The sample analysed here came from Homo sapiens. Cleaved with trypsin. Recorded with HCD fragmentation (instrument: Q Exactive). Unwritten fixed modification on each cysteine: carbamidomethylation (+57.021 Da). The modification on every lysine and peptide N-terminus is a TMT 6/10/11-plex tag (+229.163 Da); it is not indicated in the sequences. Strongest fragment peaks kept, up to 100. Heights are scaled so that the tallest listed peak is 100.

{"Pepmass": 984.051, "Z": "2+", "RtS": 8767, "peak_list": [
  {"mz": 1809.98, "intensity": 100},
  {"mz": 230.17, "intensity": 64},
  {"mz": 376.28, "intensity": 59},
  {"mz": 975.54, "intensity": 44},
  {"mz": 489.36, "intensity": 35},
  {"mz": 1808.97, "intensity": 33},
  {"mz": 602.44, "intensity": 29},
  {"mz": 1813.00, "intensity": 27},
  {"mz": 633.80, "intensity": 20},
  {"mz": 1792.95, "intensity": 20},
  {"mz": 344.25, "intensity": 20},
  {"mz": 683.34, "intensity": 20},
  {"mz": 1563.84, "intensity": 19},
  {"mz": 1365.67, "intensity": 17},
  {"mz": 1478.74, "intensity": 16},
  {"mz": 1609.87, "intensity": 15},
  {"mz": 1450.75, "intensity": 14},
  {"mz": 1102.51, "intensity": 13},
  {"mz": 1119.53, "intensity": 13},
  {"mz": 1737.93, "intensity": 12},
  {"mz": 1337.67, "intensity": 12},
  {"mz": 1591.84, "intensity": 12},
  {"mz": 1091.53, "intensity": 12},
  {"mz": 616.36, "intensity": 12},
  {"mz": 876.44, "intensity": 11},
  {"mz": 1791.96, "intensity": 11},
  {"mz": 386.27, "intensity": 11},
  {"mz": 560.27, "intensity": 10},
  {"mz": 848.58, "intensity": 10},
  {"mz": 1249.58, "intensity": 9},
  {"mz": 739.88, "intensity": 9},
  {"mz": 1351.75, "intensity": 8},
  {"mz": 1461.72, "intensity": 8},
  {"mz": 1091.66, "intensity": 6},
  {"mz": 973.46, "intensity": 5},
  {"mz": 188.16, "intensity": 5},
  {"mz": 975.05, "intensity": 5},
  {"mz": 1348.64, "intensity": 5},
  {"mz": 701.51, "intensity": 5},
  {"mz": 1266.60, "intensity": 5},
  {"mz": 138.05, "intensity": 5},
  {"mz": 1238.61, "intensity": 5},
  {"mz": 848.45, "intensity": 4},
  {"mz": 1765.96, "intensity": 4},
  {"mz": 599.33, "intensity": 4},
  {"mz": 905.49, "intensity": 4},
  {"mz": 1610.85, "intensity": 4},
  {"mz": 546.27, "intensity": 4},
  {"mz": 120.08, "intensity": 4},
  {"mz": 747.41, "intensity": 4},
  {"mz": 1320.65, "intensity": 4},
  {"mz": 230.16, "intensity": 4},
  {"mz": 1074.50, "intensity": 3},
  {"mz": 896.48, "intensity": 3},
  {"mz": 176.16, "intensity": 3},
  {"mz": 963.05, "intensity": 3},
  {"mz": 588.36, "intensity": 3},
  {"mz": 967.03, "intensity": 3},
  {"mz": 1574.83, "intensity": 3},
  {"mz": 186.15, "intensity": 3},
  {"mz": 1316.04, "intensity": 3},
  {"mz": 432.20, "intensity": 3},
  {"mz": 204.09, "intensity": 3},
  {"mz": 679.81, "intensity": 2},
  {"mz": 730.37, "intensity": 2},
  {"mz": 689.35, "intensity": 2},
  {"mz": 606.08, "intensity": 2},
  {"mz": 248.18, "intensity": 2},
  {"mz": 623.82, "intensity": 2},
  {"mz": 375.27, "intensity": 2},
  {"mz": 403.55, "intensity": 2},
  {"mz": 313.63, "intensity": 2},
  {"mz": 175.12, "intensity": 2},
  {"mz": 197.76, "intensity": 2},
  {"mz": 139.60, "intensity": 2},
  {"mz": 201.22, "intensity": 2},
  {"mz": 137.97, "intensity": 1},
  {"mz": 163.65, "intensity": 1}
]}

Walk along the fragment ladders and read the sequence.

The precursor at m/z 984.051, charge 2+, has a neutral mass of 1966.087 Da.

y ions, from the C-terminus, starting at water plus a proton (19.018):
y1 376.28: +357.26 = K(+229.16)
y2 489.36: +113.08 = L/I
y3 602.44: +113.08 = L/I
y4 701.51: +99.07 = V
y5 848.58: +147.07 = F
y7 1091.66: +243.08 = a gap, perhaps D + Q, or E + N
y9 1351.75: +260.09 = a gap, perhaps E + M
MH+ minus the last y ion: 615.34 = residues not identified by this step

b ions read from the N-terminal end; the starting point is a proton (1.007):
b1 386.27: +385.26 = R with the terminal +229.16
b3 616.36: +230.09 = a gap, perhaps E + T, or M + V
b4 747.41: +131.05 = M
b5 876.44: +129.03 = E
b7 1119.53: +243.09 = a gap, perhaps D + Q, or E + N, or G + W
b8 1266.60: +147.07 = F
b9 1365.67: +99.07 = V
b10 1478.74: +113.07 = L/I
b11 1591.84: +113.10 = L/I
Remaining mass between the last b ion and MH+ - H2O: 357.24 = K(+229.16)

The steps fix R{230.09}ME{243.09}FVLLK, where a mass stands for residues that they leave open. L is written for L/I.

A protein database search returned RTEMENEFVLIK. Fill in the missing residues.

TE weighs 230.090, for the gap of 230.09.
NE weighs 243.086, for the gap of 243.09.
The whole peptide comes to 1966.096 Da, against 1966.087 measured.

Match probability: 0.99
Ions assigned: immonium F = 120.08; tag ion = 230.17; y1 = 376.28; b1 = 386.27; y2 = 489.36; b7^2 = 560.27; a3 = 588.36; b3-NH3 = 599.33; y3 = 602.44; b3 = 616.36; b8^2 = 633.80; b9^2 = 683.34; y4 = 701.51; b4-NH3 = 730.37; b10^2 = 739.88; b4 = 747.41; a5 = 848.45; y5 = 848.58; b5 = 876.44; b6-NH3 = 973.46; parent-H2O^2 = 975.05; parent-NH3^2 = 975.54; a7 = 1091.53; y7 = 1091.66; b7-NH3 = 1102.51; b7 = 1119.53; a8 = 1238.61; b8-NH3 = 1249.58; b8 = 1266.60; a9 = 1337.67; b9-NH3 = 1348.64; y9 = 1351.75; b9 = 1365.67; a10 = 1450.75; b10-NH3 = 1461.72; b10 = 1478.74; y11-H2O = 1563.84; b11 = 1591.84